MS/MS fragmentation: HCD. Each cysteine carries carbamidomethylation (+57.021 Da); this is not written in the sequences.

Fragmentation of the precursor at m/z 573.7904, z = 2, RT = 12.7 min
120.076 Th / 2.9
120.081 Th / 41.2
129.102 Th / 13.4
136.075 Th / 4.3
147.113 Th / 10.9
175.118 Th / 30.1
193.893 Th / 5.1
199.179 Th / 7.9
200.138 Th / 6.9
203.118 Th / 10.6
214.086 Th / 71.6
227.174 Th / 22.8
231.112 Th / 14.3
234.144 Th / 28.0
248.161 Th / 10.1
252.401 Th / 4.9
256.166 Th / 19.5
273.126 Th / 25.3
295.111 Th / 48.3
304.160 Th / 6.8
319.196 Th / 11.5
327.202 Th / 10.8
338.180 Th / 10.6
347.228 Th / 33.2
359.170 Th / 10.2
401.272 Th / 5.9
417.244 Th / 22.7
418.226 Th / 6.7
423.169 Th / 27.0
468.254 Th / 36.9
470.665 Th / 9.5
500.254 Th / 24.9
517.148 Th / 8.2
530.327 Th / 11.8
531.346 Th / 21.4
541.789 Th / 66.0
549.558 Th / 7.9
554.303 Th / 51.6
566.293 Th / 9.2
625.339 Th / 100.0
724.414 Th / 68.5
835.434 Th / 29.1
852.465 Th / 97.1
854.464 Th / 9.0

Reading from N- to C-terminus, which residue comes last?
R (arginine).

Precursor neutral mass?
With 1.00728 as the proton mass, (m/z − 1.00728) × 2 = 1145.566 Da.

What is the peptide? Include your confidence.
FM[+15.9949]QVAHLER
Confidence: 0.99

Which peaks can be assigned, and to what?
- y1+, 175.12
- y2+, 304.16
- y3+, 417.24
- y4+, 554.30
- y5+, 625.34
- y6+, 724.41
- y7+, 852.47
- y8++, 500.25
- b2+, 295.11
- b3+, 423.17
- y7-NH3+, 835.43
- y7-NH3++, 418.23
- y8-CH4SO++, 468.25
- b2-CH4SO+, 231.11
- b3-CH4SO+, 359.17
- precursor-CH4SO++, 541.79
- F immonium, 120.08